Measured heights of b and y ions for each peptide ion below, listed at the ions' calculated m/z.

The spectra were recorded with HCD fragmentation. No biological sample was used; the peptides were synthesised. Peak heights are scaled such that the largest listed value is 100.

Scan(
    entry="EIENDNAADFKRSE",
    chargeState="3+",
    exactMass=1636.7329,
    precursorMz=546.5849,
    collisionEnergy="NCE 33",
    mz_array=[148.060, 235.092, 243.134, 260.148, 333.682, 391.194, 391.196, 426.714, 462.233, 519.254, 576.768, 633.789, 666.357, 698.310, 754.852, 781.384, 852.421, 923.458, 1037.501, 1152.528, 1266.571],
    intensity_array=[5, 7, 24, 2, 47, 70, 70, 34, 43, 61, 75, 100, 42, 91, 4, 40, 45, 20, 8, 5, 1],
    ann=["y1", "y2", "b2", "y4++", "y5++", "y3", "y6++", "y7++", "y8++", "y9++", "y10++", "y11++", "y5", "y12++", "y13++", "y6", "y7", "y8", "y9", "y10", "y11"]
)

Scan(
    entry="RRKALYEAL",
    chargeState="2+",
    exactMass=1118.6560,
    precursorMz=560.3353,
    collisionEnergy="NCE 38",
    mz_array=[132.102, 203.139, 313.210, 313.216, 394.748, 459.269, 494.788],
    intensity_array=[34, 18, 15, 15, 19, 100, 36],
    ann=["y1", "y2", "b2", "b5++", "b6++", "b7++", "b8++"]
)

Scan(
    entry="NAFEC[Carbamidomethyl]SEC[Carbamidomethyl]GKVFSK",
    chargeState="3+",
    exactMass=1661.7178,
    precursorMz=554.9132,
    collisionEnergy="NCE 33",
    mz_array=[147.113, 186.087, 234.145, 333.156, 333.203, 381.213, 413.218, 462.198, 477.739, 480.282, 521.255, 601.271, 608.377, 665.398, 665.792, 739.326, 758.813, 774.845, 825.429, 954.471, 1041.503, 1201.534, 1330.577],
    intensity_array=[26, 67, 52, 28, 2, 48, 13, 2, 5, 25, 31, 100, 5, 28, 57, 65, 1, 10, 34, 17, 31, 17, 2],
    ann=["y1", "b2", "y2", "b3", "y6++", "y3", "y7++", "b4", "y8++", "y4", "y9++", "y10++", "y5", "y6", "y11++", "y12++", "b13++", "y13++", "y7", "y8", "y9", "y10", "y11"]
)

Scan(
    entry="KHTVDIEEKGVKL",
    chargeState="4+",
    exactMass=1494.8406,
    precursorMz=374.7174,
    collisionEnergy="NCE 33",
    mz_array=[132.102, 133.584, 184.108, 260.197, 266.161, 272.694, 291.156, 337.216, 344.197, 347.698, 359.265, 367.209, 401.737, 412.219, 416.287, 458.279, 466.277, 515.793, 544.382, 581.304, 618.833, 673.424, 694.388, 802.467, 952.473],
    intensity_array=[100, 6, 6, 90, 42, 3, 23, 4, 3, 5, 3, 24, 25, 3, 37, 16, 5, 16, 22, 28, 6, 17, 8, 40, 3],
    ann=["y1", "b2++", "b3++", "y2", "b2", "y5++", "b5++", "y6++", "y9+++", "b6++", "y3", "b3", "y7++", "b7++", "y4", "y8++", "b4", "y9++", "y5", "b5", "b11++", "y6", "b6", "y7", "b8"]
)

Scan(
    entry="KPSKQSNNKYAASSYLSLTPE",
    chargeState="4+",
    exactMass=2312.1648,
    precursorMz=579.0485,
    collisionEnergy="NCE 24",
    mz_array=[148.060, 245.113, 346.161, 497.923, 552.278, 588.312, 589.972, 618.983, 656.678, 659.349, 659.361, 690.360, 722.711, 746.381, 770.416, 827.913, 884.455, 884.458, 927.971, 984.513],
    intensity_array=[35, 100, 4, 1, 3, 3, 3, 5, 3, 2, 2, 24, 4, 6, 4, 3, 4, 4, 6, 5],
    ann=["y1", "y2", "y3", "b14+++", "b15+++", "b10++", "b16+++", "b17+++", "b18+++", "b12++", "y6", "b19+++", "b20+++", "b14++", "b7", "b15++", "b16++", "b8", "b17++", "b18++"]
)

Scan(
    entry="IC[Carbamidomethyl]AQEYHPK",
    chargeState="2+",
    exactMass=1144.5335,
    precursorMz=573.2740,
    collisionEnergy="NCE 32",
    mz_array=[147.113, 244.166, 274.122, 345.159, 381.224, 401.198, 436.717, 473.218, 516.732, 544.288, 602.260, 673.330, 765.324, 801.389, 872.426, 902.383, 1032.457],
    intensity_array=[3, 45, 37, 7, 17, 1, 2, 2, 38, 14, 4, 18, 1, 28, 100, 6, 39],
    ann=["y1", "y2", "b2", "b3", "y3", "y6++", "y7++", "b4", "y8++", "y4", "b5", "y5", "b6", "y6", "y7", "b7", "y8"]
)

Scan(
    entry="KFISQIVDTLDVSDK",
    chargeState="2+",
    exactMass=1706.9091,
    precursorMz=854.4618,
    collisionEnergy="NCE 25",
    mz_array=[147.113, 262.140, 276.171, 349.172, 389.255, 448.240, 476.287, 563.267, 604.345, 630.845, 676.351, 717.429, 777.399, 790.414, 816.498, 892.426, 931.525, 991.494, 1104.578, 1145.656, 1232.637, 1260.683, 1319.669, 1359.752, 1432.753, 1446.784, 1561.811, 1579.821],
    intensity_array=[42, 19, 24, 66, 61, 52, 19, 20, 17, 8, 14, 62, 51, 27, 27, 68, 40, 88, 63, 13, 25, 62, 100, 30, 66, 11, 18, 44],
    ann=["y1", "y2", "b2", "y3", "b3", "y4", "b4", "y5", "b5", "b11++", "y6", "b6", "y7", "y14++", "b7", "y8", "b8", "y9", "y10", "b10", "y11", "b11", "y12", "b12", "y13", "b13", "b14", "y14"]
)

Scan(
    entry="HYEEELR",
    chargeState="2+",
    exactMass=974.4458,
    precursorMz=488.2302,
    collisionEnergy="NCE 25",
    mz_array=[175.119, 288.203, 301.130, 417.246, 419.701, 430.172, 546.288, 559.215, 675.331, 688.257, 801.341, 838.394],
    intensity_array=[10, 43, 37, 6, 3, 3, 12, 4, 61, 27, 6, 100],
    ann=["y1", "y2", "b2", "y3", "y6++", "b3", "y4", "b4", "y5", "b5", "b6", "y6"]
)

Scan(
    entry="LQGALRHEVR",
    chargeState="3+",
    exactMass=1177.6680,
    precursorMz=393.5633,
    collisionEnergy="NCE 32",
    mz_array=[175.119, 242.150, 270.648, 274.187, 348.699, 403.230, 405.241, 440.759, 469.270, 533.299, 540.289],
    intensity_array=[31, 8, 2, 52, 2, 6, 4, 3, 100, 57, 17],
    ann=["y1", "b2", "y4++", "y2", "y5++", "y3", "y6++", "y7++", "y8++", "y9++", "y4"]
)

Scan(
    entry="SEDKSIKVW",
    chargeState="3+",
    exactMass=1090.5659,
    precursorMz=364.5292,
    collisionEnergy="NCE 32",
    mz_array=[205.097, 217.082, 304.166, 380.739, 432.261, 438.253, 444.245, 460.204, 547.236, 632.377],
    intensity_array=[100, 41, 44, 11, 49, 14, 12, 17, 13, 33],
    ann=["y1", "b2", "y2", "y6++", "y3", "y7++", "b8++", "b4", "b5", "y5"]
)

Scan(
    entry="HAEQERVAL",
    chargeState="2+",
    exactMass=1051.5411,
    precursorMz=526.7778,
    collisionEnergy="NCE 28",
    mz_array=[132.102, 203.139, 209.103, 302.207, 338.146, 376.178, 425.712, 458.248, 458.309, 461.230, 466.204, 587.351, 595.247, 715.410, 751.348, 844.452, 850.417, 915.489, 921.454],
    intensity_array=[3, 5, 100, 1, 10, 14, 17, 1, 8, 52, 4, 8, 5, 24, 2, 100, 1, 95, 1],
    ann=["y1", "y2", "b2", "y3", "b3", "b6++", "b7++", "y8++", "y4", "b8++", "b4", "y5", "b5", "y6", "b6", "y7", "b7", "y8", "b8"]
)

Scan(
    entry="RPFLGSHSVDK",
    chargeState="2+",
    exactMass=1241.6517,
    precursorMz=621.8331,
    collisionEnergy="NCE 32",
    mz_array=[147.113, 254.161, 262.140, 361.208, 398.217, 441.733, 448.240, 491.267, 543.783, 548.780, 585.299, 658.367, 672.331, 729.353, 795.426, 882.458, 981.526, 1086.558, 1096.553],
    intensity_array=[28, 5, 54, 15, 30, 54, 17, 7, 4, 100, 4, 13, 3, 5, 22, 15, 25, 10, 17],
    ann=["y1", "b2", "y2", "y3", "b7++", "b8++", "y4", "b9++", "y10++", "b10++", "y5", "b6", "y6", "y7", "b7", "b8", "b9", "y10", "b10"]
)